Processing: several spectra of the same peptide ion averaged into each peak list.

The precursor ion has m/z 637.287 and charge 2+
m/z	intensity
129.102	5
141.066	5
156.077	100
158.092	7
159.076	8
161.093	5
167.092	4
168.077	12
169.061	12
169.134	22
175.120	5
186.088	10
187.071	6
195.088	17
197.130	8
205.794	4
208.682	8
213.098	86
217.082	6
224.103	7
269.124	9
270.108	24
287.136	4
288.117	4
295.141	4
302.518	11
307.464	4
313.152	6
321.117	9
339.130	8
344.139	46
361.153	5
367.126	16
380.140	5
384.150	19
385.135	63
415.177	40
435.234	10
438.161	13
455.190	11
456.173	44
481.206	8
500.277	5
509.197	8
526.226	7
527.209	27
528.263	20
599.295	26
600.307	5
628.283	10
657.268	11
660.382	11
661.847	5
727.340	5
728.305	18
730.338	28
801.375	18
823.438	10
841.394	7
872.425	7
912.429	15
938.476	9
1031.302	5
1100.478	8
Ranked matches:
1. QGTDAAMALAMGH | confident
Mods: none | Molecular formula: C51H84N16O18S2 | Calculated mass: 1272.5591 Da | Explained intensity: 76% | Cleavages seen: 10 of 12 | From protein: Respiratory nitrate reductase 1 alpha chain (narG, P09152) | Protein's organism: Escherichia coli | Order taken from the database: Q1-G2, D4-A5
Marked peaks: 156.077 = y1 +H; 213.098 = y2 +G; 344.139 = y3 +M; 415.177 = y4 +A; 528.263 = y5 +L; 599.295 = y6 +A; 730.338 = y7 +M; 801.375 = y8 +A; 186.088 = b2 +QG; 287.136 = b3 +T; 195.088 = y2-H2O; 168.077 = b2-H2O; 169.061 = b2-NH3; 269.124 = b3-H2O; 270.108 = b3-NH3; 384.150 = b4-H2O; 385.135 = b4-NH3; 455.190 = b5-H2O; 456.173 = b5-NH3; 526.226 = b6-H2O; 527.209 = b6-NH3; 657.268 = b7-H2O; 728.305 = b8-H2O; 841.394 = b9-H2O; 912.429 = b10-H2O; 1100.478 = b12-H2O; 158.092 = a2; 628.283 = precursor-H2O++; 141.066 = int. GT-H2O; 159.076 = int. GT; 187.071 = int. DA; 217.082 = int. TD; 288.117 = int. TDA; 600.307 = y6 M+1

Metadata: The biological material was derived from Escherichia coli. Fragmentation: HCD.